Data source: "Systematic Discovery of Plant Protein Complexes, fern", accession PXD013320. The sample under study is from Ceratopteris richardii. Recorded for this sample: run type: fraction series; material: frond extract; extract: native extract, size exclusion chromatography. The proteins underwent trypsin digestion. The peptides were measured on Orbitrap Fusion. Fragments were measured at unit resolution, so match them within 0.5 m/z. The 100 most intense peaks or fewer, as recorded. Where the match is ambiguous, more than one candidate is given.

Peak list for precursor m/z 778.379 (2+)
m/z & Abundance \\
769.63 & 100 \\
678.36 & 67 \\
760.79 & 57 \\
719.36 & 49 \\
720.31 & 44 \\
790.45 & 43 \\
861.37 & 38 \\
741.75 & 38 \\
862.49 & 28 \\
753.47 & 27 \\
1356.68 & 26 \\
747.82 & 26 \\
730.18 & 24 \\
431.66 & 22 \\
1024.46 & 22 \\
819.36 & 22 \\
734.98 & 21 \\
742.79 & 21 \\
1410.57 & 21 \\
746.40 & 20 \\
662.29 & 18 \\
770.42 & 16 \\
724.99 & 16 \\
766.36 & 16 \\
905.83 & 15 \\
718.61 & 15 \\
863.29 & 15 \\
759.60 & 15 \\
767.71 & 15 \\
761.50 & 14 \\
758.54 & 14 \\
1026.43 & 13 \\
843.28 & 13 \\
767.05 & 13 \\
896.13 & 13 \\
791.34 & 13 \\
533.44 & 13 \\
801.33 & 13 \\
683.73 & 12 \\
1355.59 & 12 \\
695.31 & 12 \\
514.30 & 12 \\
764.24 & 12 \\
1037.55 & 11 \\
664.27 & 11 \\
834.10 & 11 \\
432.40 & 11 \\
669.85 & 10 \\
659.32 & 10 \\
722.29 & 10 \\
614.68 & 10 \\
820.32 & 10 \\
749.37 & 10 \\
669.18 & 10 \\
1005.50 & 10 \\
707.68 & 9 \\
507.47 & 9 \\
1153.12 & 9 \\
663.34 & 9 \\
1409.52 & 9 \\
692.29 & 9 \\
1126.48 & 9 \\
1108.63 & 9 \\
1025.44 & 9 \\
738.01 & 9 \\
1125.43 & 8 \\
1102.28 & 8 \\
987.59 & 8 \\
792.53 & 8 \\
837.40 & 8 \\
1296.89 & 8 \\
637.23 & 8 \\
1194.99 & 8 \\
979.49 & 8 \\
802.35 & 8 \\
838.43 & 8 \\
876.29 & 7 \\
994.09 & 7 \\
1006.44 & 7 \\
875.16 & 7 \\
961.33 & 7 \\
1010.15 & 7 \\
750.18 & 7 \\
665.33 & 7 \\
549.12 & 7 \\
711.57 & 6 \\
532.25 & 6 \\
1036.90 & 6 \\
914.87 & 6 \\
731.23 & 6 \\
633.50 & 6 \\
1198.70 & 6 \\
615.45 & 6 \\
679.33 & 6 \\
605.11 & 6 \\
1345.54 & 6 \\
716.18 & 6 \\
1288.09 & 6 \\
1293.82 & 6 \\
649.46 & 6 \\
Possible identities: {"TVTETYAAGETGDLK": 0.99}
Mods: none | Intensity explained: 33% | Bond coverage: 8 of 14 | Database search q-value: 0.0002 | Precursor neutral mass: 1554.743 Da
Peak assignments: 514.30 is b_5-H2O | 532.25 is b_5 | 533.44 is y_5 | 662.29 is y_6 | 663.34 is y_6 13C | 678.36 is y_13++ | 695.31 is b_6 | 719.36 is y_7 | 766.36 is b_7 | 769.63 is precursor-H2O++ | 790.45 is y_8 | 791.34 is y_8 13C | 819.36 is b_8-H2O | 820.32 is b_8-H2O 13C | 837.40 is b_8 | 861.37 is y_9 | 1005.50 is b_10-H2O | 1024.46 is y_10 | 1025.44 is y_10 13C | 1125.43 is y_11 | 1355.59 is y_13